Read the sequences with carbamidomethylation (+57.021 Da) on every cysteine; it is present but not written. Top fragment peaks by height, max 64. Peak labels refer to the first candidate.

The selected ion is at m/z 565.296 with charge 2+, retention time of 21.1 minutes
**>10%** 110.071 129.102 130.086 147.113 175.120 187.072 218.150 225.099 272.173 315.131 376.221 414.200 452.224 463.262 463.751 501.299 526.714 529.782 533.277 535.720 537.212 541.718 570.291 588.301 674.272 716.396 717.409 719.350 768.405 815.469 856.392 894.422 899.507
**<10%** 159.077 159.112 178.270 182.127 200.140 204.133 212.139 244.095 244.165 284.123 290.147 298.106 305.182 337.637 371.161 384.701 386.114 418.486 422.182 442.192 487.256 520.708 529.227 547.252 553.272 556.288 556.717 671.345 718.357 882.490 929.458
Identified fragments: 588.30 y6; 129.10 y1-H2O; 315.13 b3; 716.40 y7; 147.11 y1; 815.47 y8; 376.22 y4; 463.75 y9-NH3++; 187.07 b2; 463.26 y9-H2O++; 130.09 y1-NH3; 414.20 b4; 218.15 y2; 529.78 y10++; 570.29 y6-H2O; 556.29 p-H2O++; 244.10 internal-DQ; 159.08 a2; 442.19 internal-PDASA; 305.18 y3; 200.14 y2-H2O; 298.11 b3-NH3; 284.12 internal-PDA
Leading candidate: ADQVKPDASAK, confident
Modifications: none
Calculated mass: 1128.5775 Da
Protein match: FAD-binding PCMH-type domain-containing protein (g.42833, A0A1B6G9B1)
Observed mass: 1128.577 Da
Residues the ladder does not order: P6-D7

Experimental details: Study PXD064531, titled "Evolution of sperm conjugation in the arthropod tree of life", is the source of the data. The enzyme used for digestion was trypsin. Mass spectrometer: Orbitrap Fusion Lumos.